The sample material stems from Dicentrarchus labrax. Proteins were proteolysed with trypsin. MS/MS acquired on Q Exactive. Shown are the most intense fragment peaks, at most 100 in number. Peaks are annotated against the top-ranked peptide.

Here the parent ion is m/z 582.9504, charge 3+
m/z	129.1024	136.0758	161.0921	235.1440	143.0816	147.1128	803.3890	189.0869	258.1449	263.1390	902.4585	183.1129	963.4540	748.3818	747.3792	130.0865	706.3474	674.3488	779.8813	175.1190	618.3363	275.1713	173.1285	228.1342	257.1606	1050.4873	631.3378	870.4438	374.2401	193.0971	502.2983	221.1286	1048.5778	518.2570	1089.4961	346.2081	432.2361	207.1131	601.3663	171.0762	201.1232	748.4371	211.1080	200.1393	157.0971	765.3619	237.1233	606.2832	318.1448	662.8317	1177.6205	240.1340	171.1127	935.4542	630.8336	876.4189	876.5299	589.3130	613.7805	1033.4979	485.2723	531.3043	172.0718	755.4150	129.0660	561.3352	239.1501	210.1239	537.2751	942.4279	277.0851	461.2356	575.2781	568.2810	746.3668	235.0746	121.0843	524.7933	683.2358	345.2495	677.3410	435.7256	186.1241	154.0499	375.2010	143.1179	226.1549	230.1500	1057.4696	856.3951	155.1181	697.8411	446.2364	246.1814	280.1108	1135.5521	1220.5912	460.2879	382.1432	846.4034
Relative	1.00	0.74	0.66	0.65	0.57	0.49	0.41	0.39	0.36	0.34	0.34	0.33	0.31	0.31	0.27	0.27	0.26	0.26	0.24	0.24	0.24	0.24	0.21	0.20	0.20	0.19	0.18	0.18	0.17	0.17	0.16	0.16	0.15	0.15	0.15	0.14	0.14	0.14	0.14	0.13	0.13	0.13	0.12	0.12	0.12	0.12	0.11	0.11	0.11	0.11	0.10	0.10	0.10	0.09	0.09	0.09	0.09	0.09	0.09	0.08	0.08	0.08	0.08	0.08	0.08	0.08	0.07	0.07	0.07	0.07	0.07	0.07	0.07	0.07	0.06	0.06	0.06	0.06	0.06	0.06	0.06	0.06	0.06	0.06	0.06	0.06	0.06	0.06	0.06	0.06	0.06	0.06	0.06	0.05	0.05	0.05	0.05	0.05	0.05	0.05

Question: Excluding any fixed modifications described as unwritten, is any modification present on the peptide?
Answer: Yes, report oxidation on M5.

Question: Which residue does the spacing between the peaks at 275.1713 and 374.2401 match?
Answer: Delta = 99.0688; match: valine (V) (residue mass 99.0684).

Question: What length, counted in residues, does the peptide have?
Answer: 15 residues long.

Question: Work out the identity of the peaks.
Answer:
m/z 147.11: y1 +K
m/z 275.17: y2 +Q
m/z 374.24: y3 +V
m/z 502.30: y4 +Q
m/z 601.37: y5 +V
m/z 748.44: y6 +F
m/z 876.53: y7 +K
m/z 1048.58: y9 +GD
m/z 524.79: y9(2+)
m/z 1177.62: y10 +E
m/z 589.31: y10(2+)
m/z 662.83: y11(2+) +M(ox)
m/z 706.35: y12(2+) +S
m/z 779.88: y13(2+) +F
m/z 189.09: b2 +ST
m/z 129.10: y1-18
m/z 130.09: y1-17
m/z 257.16: y2-18
m/z 258.14: y2-17
m/z 485.27: y4-17
m/z 630.83: y11-64(2+)
m/z 674.35: y12-64(2+)
m/z 697.84: y12-17(2+)
m/z 171.08: b2-18
m/z 318.14: b3-18
m/z 161.09: a2
m/z 375.20: internal FVQ
m/z 382.14: internal FSM(ox)

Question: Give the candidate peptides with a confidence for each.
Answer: STFSM(ox)EGDKFVQVQK, 0.99